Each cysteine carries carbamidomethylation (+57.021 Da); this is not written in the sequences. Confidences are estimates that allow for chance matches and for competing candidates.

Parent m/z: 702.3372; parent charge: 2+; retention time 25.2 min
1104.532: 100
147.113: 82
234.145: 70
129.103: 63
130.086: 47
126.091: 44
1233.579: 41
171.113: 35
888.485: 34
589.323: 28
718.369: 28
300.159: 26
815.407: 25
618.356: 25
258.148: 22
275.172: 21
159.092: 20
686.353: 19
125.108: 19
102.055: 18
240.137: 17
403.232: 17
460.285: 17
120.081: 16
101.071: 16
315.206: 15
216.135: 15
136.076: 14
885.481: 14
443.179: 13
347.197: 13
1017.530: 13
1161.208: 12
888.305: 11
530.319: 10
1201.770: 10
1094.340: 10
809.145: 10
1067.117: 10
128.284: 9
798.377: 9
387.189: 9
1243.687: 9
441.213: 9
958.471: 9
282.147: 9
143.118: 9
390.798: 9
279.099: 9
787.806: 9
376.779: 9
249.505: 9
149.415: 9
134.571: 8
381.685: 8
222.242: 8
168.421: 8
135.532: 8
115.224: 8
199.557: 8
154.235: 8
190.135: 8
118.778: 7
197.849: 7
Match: [Acetyl]-KESEAVEWQQK [highly likely]
Molecular formula: C61H94N16O22
Theoretical neutral mass: 1402.6729 Da
Error: -9.3 ppm
Observed mass: 1402.660 Da
Order not fixed by the main ion series: E4-W8
Peak assignments: 147.11 [y1], 275.17 [y2], 403.23 [y3], 1104.53 [y9], 1233.58 [y10], 171.11 [b1], 300.16 [b2], 387.19 [b3], 129.10 [y1-H2O], 130.09 [y1-NH3], 258.15 [y2-NH3], 282.15 [b2-H2O], 143.12 [a1], 101.07 [Q immonium], 102.06 [E immonium], 159.09 [W immonium]

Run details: Derived from Homo sapiens. Protease for the digest: trypsin. Fragmentation | HCD.